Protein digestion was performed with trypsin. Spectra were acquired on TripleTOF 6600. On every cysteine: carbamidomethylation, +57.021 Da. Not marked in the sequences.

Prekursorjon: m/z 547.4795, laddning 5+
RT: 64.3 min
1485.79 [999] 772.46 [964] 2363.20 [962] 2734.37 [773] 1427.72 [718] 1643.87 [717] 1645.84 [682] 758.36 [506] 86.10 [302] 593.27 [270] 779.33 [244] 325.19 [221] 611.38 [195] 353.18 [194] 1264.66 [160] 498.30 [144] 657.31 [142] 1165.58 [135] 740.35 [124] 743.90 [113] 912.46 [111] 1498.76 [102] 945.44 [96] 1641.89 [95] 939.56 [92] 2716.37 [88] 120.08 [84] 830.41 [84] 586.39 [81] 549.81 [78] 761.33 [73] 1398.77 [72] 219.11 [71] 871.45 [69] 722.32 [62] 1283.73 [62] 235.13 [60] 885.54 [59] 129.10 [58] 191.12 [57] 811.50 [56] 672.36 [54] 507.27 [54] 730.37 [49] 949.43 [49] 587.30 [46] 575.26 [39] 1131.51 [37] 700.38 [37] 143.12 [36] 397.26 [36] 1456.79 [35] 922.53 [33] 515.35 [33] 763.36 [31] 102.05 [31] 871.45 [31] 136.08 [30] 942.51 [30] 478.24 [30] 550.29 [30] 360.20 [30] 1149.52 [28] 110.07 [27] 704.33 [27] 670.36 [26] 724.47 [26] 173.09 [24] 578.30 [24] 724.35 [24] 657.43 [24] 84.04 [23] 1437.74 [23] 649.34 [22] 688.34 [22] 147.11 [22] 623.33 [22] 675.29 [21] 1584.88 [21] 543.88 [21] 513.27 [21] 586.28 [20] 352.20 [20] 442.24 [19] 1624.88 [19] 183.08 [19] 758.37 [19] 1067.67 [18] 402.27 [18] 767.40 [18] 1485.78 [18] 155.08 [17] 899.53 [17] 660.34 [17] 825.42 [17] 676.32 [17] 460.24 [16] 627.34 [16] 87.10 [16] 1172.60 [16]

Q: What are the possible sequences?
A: EAGLPHTAADEGVSDSEKQSLLTHLK (confidence 0.99)

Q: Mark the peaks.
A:
- y1, 147.11
- y3, 397.26
- y4, 498.30
- y5, 611.38
- y6, 724.47
- y7, 811.50
- y8, 939.56
- y9, 1067.67
- y11, 1283.73
- y12, 1398.77
- y13, 1485.79
- y14, 1584.88
- y15, 1641.89
- y22, 2363.20
- b12, 1149.52
- b12(2+), 575.26
- y1-H2O, 129.10
- y8-NH3, 922.53
- y15-NH3, 1624.88
- b2-H2O, 183.08
- b4-H2O, 353.18
- b6-H2O, 587.30
- b7-H2O, 688.34
- b9-H2O, 830.41
- b10-H2O, 945.44
- b12-H2O, 1131.51
- a1, 102.05
- a2, 173.09
- precursor-H2O(5+), 543.88
- int. LTH, 352.20
- int. PHTAA, 478.24
- int. PHTAAD, 593.27
- E-H2O immonium, 84.04
- L/I immonium, 86.10
- H immonium, 110.07

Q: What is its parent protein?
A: Translation initiation factor IF-2 (infB, C3K259), residues 26 to 51.

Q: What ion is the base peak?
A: The signal at m/z 1485.79 is annotated y13: the last 13 residues (SDSEKQSLLTHLK), charge 1+.

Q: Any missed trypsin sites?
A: 1 missed: after K18.

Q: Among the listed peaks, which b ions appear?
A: b12.